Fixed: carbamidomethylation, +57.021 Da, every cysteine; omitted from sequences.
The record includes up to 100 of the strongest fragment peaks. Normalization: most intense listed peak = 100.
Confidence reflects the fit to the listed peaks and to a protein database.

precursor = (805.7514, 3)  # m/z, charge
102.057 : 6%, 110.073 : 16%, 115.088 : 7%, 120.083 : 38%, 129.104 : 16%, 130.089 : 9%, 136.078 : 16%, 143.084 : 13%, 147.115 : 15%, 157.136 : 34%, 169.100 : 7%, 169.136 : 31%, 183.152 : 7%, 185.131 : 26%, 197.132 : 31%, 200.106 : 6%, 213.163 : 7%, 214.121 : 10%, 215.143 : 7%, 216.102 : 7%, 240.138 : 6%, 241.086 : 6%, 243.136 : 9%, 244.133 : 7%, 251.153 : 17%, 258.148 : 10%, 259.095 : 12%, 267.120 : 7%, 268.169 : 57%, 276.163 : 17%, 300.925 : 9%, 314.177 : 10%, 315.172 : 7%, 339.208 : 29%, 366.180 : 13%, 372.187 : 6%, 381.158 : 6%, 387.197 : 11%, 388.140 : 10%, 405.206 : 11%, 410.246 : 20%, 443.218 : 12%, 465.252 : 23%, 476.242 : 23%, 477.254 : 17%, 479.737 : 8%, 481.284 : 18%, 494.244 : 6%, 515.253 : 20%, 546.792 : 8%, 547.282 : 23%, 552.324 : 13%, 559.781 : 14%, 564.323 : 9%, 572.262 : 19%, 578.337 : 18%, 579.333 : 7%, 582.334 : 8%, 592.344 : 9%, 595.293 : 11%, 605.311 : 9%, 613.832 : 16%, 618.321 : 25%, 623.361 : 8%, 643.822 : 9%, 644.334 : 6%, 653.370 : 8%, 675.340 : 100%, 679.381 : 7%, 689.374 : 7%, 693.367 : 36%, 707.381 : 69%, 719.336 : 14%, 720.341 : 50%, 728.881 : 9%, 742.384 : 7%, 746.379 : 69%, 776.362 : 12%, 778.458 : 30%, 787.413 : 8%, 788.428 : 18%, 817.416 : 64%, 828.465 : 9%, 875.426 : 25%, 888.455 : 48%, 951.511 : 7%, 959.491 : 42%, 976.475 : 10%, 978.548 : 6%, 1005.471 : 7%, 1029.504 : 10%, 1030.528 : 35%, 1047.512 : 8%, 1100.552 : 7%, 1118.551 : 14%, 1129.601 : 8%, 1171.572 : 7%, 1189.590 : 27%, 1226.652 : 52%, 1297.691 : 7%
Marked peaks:
102.06: immonium E
115.09: internal-AA-CO
120.08: immonium F
129.10: y1-H2O
130.09: y1-NH3
143.08: internal-AA
147.12: y1
157.14: a2
169.10: internal-AP
169.14: internal-PV-CO
185.13: b2
197.13: internal-PV
200.11: internal-AAG
214.12: internal-AAA
215.14: internal-IE-CO
240.14: internal-AAP
241.09: internal-EE-H2O
243.14: internal-IE
244.13: internal-TAA
258.15: y2-H2O
259.10: internal-EE
268.17: internal-APV
276.16: y2
314.18: b3
315.17: internal-TAAA
339.21: internal-AAPV
387.20: y3-H2O
388.14: internal-EEE
405.21: y3
410.25: internal-PVAAA
443.22: b4
476.24: y4
481.28: internal-PVAAAA
547.28: y5
572.26: b5
605.31: y14-NH3^2
613.83: y14^2
618.32: y6
675.34: y7
719.34: b6
746.38: y8
776.36: b7
817.42: y9
875.43: b8
888.46: y10
959.49: y11
976.48: b9
1029.50: b10-H2O
1030.53: y12
1047.51: b10
1100.55: b11-H2O
1118.55: b11
1129.60: y13
1171.57: b12-H2O
1189.59: b12
1226.65: y14
1297.69: y15
ID: AIEEEFGVTAAAPVAAAAAGAAAEEK
Chance of being right: 99%
Mods: none
Chemical formula: C105H167N27O38
Explained intensity: 67%
Bond coverage: 24 of 25
Protein: Large ribosomal subunit protein bL12 (rplL, A0A1D2L462)
Residues: 26-51

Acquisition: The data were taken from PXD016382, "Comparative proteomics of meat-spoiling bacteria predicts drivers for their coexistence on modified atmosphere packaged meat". The sample: material: bacterial cells; medium: meat simulation medium; time: exponential growth phase. Peptides were produced with trypsin as the protease. Instrument = Q Exactive HF-X; fragmentation = HCD.